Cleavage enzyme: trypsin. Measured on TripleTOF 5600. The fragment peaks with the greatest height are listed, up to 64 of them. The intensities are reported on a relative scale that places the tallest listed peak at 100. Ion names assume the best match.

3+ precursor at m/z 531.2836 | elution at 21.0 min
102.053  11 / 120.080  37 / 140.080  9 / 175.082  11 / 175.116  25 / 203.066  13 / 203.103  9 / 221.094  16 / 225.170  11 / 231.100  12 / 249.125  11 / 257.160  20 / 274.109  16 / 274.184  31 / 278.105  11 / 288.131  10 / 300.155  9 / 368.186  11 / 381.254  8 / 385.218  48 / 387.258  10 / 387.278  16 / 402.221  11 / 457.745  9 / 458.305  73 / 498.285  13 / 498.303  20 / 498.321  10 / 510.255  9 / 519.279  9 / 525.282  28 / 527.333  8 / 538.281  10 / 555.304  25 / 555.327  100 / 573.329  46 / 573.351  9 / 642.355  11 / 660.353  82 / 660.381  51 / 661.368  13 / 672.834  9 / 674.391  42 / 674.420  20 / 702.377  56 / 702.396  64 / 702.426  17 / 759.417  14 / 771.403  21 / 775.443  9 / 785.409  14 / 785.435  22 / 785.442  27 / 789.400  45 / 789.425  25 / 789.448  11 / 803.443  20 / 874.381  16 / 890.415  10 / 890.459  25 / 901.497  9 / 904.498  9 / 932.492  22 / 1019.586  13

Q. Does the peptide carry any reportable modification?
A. No, there is none to report.

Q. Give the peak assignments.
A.
175.116	y1
274.184	y2
387.278	y3
458.305	y4
573.329	y5
660.381	y6
789.400	y7
890.459	y8
519.279	y9^2+
385.218	b3
498.303	b4
555.327	b5
702.396	b6
803.443	b7
402.221	b7^2+
932.492	b8
510.255	b9^2+
257.160	y2-NH3
642.355	y6-H2O
771.403	y7-H2O
368.186	b3-NH3
538.281	b5-NH3
785.435	b7-H2O
457.745	b8-H2O^2+
527.333	a5
674.391	a6
775.443	a7
904.498	a8
525.282	precursor-H2O^3+
203.066	int SD
203.103	int TE-CO
231.100	int TE
249.125	int FT
300.155	int DAL
102.053	imm(E)
120.080	imm(F)

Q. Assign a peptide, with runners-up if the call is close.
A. RLDLGFTESDALVR 99%

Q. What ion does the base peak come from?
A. m/z 555.327 is identified as b5, representing the first 5 residues (RLDLG), charge 1+.

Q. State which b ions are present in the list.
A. b3, b4, b5, b6, b7, b8 and b9.

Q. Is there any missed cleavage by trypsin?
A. 1 missed: after R1.